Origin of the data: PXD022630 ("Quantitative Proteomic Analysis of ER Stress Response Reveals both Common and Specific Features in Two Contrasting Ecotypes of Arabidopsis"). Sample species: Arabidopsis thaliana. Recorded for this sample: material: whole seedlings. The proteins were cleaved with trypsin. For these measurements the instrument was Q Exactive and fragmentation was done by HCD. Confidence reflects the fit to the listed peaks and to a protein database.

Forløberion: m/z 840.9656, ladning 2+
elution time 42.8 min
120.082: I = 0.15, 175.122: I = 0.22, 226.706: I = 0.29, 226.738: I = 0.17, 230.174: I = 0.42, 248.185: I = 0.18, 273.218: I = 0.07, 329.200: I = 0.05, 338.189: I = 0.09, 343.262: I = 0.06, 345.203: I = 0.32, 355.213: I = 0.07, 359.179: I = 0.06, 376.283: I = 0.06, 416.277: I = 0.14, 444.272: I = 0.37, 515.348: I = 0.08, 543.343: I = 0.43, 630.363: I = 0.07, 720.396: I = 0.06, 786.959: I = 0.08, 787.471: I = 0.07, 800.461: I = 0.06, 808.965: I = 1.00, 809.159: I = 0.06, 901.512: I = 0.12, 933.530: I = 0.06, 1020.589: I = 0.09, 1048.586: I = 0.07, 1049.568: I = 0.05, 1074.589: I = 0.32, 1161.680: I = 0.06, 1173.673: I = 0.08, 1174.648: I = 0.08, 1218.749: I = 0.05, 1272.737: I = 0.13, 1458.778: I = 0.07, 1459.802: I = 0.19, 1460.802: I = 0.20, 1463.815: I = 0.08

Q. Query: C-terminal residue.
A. Arginine, written R.

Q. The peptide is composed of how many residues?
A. The peptide has 12 residues.

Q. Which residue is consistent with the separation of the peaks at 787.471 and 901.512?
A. Spacing 114.041 -> asparagine (N), residue mass 114.043.

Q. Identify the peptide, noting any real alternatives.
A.
- (tmt)-DVVPFNFLTPM(ox)R - 0.99

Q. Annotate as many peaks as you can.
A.
175.122: y1+ +R
345.203: b1+ +(tmt)-D
444.272: b2+ +V
543.343: b3+ +V
787.471: b5+ +PF
901.512: b6+ +N
1048.586: b7+ +F
1161.680: b8+ +L
355.213: y3-CH4SO+
1074.589: y9-CH4SO+
1173.673: y10-CH4SO+
1272.737: y11-CH4SO+
416.277: a2+
515.348: a3+
1020.589: a7+
808.965: p-CH4SO++
359.179: int(PFN)
120.082: immonium F
230.174: cleaved tag